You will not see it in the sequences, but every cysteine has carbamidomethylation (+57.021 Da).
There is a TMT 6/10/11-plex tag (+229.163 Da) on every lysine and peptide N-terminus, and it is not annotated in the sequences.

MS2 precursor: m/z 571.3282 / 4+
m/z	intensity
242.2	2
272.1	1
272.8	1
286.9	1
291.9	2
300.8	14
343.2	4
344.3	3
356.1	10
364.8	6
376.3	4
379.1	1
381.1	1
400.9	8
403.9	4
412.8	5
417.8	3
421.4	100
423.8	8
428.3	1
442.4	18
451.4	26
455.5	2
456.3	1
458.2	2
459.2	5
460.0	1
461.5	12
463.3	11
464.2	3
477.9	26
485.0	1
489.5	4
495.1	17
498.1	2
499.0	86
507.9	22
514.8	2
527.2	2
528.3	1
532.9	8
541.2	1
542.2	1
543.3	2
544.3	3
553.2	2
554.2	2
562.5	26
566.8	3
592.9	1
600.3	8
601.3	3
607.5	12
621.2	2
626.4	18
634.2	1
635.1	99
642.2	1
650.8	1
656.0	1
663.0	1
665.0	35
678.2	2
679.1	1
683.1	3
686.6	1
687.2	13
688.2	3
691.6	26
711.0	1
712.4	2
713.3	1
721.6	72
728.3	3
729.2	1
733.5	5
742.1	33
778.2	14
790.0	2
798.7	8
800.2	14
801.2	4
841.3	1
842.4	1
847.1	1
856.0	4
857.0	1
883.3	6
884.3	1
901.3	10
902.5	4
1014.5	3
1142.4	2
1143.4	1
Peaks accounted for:
376.3: y1 +K
463.3: y2 +S
600.3: y3 +H
300.8: y3^2+
728.3: y4 +Q
364.8: y4^2+
421.4: y5^2+ +I
477.9: y6^2+ +L
635.1: y8^2+ +QW
423.8: y8^3+
691.6: y9^2+ +L
461.5: y9^3+
742.1: y10^2+ +T
495.1: y10^3+
798.7: y11^2+ +I
532.9: y11^3+
856.0: y12^2+ +D
459.2: b2 +DN
687.2: b4 +ID
800.2: b5 +I
901.3: b6 +T
1014.5: b7 +L
507.9: b7^2+
665.0: b9^2+ +QW
721.6: b10^2+ +L
778.2: b11^2+ +I
554.2: b3-H2O
883.3: b6-H2O
499.0: b7-H2O^2+
544.3: a3
566.8: precursor-H2O^4+
460.0: b2 13C
464.2: y2 13C
601.3: y3 13C
688.2: b4 13C
729.2: y4 13C
801.2: b5 13C
884.3: b6-H2O 13C
Ranking:
#1 DNIDITLQWLIQHSK, 99%
Elemental formula: C98[13C]8H170N24[15N]2O29 | Calculated monoisotopic mass: 2281.2836 Da | Precursor error: +0.0 ppm | Matched intensity: 77% | Backbone bonds with an ion: 12 of 14 | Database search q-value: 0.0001 | Order not fixed by the main ion series: D1-N2, Q8-W9

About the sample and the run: The sample under study is from Mus musculus. Digestion: trypsin. Dissociation method: CID. Fragment masses are of low resolution, good to about 0.5 m/z.